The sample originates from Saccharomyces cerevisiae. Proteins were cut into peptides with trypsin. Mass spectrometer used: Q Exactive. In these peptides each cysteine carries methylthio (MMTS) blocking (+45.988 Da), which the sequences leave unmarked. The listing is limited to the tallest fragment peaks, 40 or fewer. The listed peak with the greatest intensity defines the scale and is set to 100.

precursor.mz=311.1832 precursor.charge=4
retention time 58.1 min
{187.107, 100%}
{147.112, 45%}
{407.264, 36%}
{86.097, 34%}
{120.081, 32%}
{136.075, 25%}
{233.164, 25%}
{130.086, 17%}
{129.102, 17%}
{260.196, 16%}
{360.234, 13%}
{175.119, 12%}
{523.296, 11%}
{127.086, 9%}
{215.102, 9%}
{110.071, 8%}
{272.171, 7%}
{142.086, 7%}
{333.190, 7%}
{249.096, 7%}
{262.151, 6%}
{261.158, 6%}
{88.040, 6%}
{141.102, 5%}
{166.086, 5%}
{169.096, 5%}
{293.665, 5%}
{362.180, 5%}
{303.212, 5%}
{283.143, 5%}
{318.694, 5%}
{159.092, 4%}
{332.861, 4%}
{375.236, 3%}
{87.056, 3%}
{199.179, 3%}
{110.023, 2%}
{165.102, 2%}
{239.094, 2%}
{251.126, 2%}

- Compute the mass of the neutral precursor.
  From (m/z − 1.00728) × 4 we get 1240.704 Da.

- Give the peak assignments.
  y1 +R (175.119) | y2 +K (303.212) | y3 +G (360.234) | y4 +Y (523.296) | y4++ (262.151) | y5++ +L (318.694) | y6++ +L (375.236) | a1 (87.056) | imm L/I (86.097) | imm H (110.071) | imm Y (136.075)

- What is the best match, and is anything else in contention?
  NIQHLLYGKR
How sure: very strong

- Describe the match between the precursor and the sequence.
  By calculation the m/z is 311.1833, which means an error of -0.3 ppm.

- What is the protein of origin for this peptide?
  Proteasome subunit beta type-6 (PRE7, P23724), residues 111 to 120.